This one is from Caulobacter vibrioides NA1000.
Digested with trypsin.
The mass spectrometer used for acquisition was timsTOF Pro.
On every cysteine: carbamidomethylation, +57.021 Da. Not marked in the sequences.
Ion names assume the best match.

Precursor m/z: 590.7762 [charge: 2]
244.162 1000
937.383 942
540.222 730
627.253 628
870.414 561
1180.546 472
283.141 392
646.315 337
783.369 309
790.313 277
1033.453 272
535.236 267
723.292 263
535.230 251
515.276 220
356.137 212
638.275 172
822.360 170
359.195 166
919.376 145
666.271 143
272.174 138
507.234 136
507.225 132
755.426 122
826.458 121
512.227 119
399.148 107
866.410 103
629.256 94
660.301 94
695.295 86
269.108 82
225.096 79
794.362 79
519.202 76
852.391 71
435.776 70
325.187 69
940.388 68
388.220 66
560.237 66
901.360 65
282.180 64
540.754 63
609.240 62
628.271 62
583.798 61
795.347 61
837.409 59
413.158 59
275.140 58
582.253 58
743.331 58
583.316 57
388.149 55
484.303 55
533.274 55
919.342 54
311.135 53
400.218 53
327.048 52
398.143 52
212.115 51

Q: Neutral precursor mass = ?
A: 1179.538 Da, the result of (m/z minus 1.00728) times 2.

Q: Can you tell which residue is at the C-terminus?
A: Lysine [K].

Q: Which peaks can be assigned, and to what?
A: y2 +PK (244.162), y3 +D (359.195), y5 +GV (515.276), y6 +M (646.315), y7 +H (783.369), y8 +S (870.414), b2 +FY (311.135), b4 +SH (535.230), b5 +M (666.271), b6 +G (723.292), b7 +V (822.360), b8 +D (937.383), y8-H2O (852.391), b8-H2O (919.376), a2 (283.141), a4 (507.234), a5 (638.275), a6 (695.295), a7 (794.362), parent-NH3++ (582.253), parent (1180.546), int. SH (225.096), int. HM (269.108), int. SHM (356.137), int. SHMG (413.158), int. YSHM (519.202)

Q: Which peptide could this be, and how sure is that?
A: FYSHMGVDPK
Estimated confidence: secure

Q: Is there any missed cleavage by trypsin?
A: None.

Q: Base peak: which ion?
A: m/z 244.162 corresponds to y2, i.e. the last 2 residues (PK), charge 1+.

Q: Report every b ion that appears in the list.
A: b2, b4, b5, b6, b7 and b8.